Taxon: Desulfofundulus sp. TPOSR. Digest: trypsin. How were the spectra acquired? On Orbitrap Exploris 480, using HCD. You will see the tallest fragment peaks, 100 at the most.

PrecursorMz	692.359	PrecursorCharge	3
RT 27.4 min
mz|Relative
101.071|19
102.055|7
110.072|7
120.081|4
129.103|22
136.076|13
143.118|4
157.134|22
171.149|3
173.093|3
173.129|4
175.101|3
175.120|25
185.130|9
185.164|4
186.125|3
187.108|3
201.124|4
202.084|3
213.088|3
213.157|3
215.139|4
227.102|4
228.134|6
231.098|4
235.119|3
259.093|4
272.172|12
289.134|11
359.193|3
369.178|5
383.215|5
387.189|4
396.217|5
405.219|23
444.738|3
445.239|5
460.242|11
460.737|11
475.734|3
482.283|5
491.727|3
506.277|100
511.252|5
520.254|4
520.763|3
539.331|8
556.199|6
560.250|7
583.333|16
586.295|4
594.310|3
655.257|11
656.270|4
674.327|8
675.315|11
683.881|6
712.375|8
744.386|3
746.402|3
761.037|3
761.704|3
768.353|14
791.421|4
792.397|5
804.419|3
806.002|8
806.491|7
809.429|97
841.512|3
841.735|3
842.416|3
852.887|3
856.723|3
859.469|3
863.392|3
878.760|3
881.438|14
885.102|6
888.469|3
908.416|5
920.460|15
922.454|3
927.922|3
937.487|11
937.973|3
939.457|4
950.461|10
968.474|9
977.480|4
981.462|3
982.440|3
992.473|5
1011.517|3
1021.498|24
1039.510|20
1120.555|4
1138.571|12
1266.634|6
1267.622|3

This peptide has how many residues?
Residue count: 19.

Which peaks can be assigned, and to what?
m/z 175.120: y1
m/z 383.215: y3
m/z 482.283: y4
m/z 583.333: y5
m/z 712.375: y6
m/z 809.429: y7
m/z 405.219: y7^2+
m/z 937.487: y8
m/z 556.199: b5
m/z 768.353: b7
m/z 881.438: b8
m/z 968.474: b9
m/z 1039.510: b10
m/z 520.254: b10^2+
m/z 1138.571: b11
m/z 1266.634: b12
m/z 791.421: y7-H2O
m/z 792.397: y7-NH3
m/z 396.217: y7-H2O^2+
m/z 920.460: y8-NH3
m/z 460.242: y8-H2O^2+
m/z 460.737: y8-NH3^2+
m/z 950.461: b9-H2O
m/z 475.734: b9-H2O^2+
m/z 1021.498: b10-H2O
m/z 511.252: b10-H2O^2+
m/z 1120.555: b11-H2O
m/z 1011.517: a10
m/z 173.129: int. LS-CO
m/z 201.124: int. LS
m/z 213.088: int. ET-H2O
m/z 227.102: int. PE
m/z 228.134: int. VQ
m/z 231.098: int. ET
m/z 101.071: imm(Q)
m/z 102.055: imm(E)
m/z 110.072: imm(H)

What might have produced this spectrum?
TDSDHVILSAVQPETVAHR
Match confidence: confident
Runners-up: none found